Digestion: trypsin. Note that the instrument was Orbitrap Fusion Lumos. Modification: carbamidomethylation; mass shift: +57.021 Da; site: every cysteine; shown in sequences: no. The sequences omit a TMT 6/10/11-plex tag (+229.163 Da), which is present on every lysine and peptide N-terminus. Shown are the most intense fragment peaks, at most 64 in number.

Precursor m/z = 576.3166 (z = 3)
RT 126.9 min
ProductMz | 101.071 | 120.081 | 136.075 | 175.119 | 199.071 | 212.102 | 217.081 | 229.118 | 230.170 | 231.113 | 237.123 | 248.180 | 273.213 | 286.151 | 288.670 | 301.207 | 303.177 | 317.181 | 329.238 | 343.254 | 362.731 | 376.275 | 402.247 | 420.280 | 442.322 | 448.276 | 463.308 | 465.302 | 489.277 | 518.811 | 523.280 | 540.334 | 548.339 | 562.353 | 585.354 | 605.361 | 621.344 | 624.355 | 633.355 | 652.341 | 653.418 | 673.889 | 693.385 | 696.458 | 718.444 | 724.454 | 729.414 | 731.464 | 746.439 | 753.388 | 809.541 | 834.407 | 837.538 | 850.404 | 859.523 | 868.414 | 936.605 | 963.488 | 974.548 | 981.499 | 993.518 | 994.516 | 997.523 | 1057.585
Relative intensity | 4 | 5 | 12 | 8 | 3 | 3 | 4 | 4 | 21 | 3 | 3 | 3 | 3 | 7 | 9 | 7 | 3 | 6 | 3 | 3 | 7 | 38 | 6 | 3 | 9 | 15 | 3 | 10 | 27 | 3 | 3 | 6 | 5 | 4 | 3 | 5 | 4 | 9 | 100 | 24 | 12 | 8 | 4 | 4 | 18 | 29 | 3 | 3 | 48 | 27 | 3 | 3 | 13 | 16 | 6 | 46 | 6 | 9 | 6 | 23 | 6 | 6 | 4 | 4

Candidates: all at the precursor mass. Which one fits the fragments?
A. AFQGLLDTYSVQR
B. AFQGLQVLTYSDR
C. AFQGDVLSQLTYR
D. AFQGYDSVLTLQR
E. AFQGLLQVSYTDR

The answer is A. Looking at matched b and y ions, we get 14 for A, 6 for B, 4 for C, 5 for D and 8 for E.

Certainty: 0.99
Peak annotations:
101.071	imm. Q
120.081	imm. F
136.075	imm. Y
175.119	y1
199.071	internal DT-H2O
217.081	internal DT
229.118	internal LD
230.170	cleaved tag
273.213	a1
286.151	y2-NH3
301.207	b1
303.177	y2
402.247	y3
420.280	a2
448.276	b2
489.277	y4
548.339	a3
605.361	a4
633.355	b4
652.341	y5
718.444	a5
729.414	b5-NH3
746.439	b5
753.388	y6
850.404	y7-H2O
859.523	b6
868.414	y7
963.488	y8-H2O
974.548	b7
981.499	y8
1057.585	b8-H2O